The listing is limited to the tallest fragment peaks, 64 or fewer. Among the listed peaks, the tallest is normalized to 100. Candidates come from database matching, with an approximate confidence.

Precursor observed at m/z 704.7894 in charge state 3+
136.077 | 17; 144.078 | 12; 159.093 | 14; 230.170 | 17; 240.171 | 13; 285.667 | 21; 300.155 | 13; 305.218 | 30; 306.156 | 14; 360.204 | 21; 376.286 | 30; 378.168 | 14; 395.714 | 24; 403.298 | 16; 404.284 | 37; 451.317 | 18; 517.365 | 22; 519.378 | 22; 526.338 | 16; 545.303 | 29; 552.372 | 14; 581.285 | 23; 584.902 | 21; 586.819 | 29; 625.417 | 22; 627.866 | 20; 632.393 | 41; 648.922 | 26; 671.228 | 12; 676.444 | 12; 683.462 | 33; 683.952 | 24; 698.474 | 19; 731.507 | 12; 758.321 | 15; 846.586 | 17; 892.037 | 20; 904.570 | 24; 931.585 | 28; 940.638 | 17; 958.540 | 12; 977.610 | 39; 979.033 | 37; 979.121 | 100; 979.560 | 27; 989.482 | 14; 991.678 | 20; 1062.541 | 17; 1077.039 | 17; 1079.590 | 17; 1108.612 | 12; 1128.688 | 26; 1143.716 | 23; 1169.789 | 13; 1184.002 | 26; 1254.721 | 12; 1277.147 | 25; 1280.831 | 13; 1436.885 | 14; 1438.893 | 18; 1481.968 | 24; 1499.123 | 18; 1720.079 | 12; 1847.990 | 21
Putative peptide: [TMTpro]-VLDALQAIK[TMTpro]TK[TMTpro], probability 99%
Modifications: a TMTpro tag on the N-terminus, a TMTpro tag on K9 and a TMTpro tag on K11
Formula: C78[13C]21H173N17[15N]6O25
Calculated mass: 2111.3500 Da
Mass error: -1.7 ppm
Explained intensity: 17%
Backbone bonds with an ion: 8 of 10
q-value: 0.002
Ion assignments: [(632.393, "b3"), (404.284, "b1"), (376.286, "a1"), (1128.688, "b8"), (648.922, "y6^2"), (517.365, "b2"), (584.902, "y5^2"), (451.317, "y1"), (552.372, "y2")]

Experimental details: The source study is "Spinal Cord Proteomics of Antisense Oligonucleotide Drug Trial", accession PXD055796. Origin (species): Homo sapiens. Conditions of this sample: run type: fraction series; material: spinal cord tissue; extract: high-pH reversed-phase peptide fraction; fraction: 56. The protease used was trypsin. MS2 spectra: HCD, acquired on Orbitrap Astral.